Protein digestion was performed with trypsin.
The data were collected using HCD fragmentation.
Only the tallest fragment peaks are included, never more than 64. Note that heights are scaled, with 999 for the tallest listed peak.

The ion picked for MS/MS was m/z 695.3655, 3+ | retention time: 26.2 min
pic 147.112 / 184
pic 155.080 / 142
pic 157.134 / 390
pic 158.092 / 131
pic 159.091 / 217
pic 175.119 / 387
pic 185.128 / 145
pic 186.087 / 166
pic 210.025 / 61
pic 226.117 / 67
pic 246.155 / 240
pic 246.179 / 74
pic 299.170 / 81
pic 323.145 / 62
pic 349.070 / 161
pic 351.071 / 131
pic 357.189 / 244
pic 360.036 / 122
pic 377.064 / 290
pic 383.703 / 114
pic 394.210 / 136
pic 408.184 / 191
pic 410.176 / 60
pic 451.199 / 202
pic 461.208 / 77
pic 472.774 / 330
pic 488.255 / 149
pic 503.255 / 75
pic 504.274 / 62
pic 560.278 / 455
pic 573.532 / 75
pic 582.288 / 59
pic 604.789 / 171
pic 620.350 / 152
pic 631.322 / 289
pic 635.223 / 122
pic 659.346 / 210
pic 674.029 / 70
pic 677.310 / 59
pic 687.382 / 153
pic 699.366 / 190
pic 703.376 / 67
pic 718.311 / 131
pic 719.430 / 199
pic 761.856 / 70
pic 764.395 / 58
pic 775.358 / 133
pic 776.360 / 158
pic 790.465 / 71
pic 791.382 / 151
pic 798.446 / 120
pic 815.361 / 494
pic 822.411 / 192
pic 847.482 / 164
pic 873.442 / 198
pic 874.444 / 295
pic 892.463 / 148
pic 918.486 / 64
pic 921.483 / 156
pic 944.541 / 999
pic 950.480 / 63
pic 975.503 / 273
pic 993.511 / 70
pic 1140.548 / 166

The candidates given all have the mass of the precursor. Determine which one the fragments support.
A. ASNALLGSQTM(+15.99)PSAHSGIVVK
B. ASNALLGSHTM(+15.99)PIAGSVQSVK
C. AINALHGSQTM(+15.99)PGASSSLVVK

Result: C, AINALHGSQTM(+15.99)PGASSSLVVK. How many b and y ions does each candidate match? 2 for A, 2 for B and 15 for C.

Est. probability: 99%
Peaks accounted for: y1 = 147.112, a2 = 157.134, b2 = 185.128, PGA internal = 226.117, y2 = 246.179, b3 = 299.170, HGSQ internal = 410.176, y10²⁺ = 472.774, b10-H2O²⁺ = 488.255, b6 = 620.350, p-CH4SO³⁺ = 674.029, y7 = 719.430, b16-NH3²⁺ = 761.856, b8 = 764.395, y8 = 790.465, y9 = 847.482, b9-H2O = 874.444, b9 = 892.463, y19-CH4SO²⁺ = 918.486, y10 = 944.541, y19²⁺ = 950.480, b10-H2O = 975.503, b10 = 993.511, b11 = 1140.548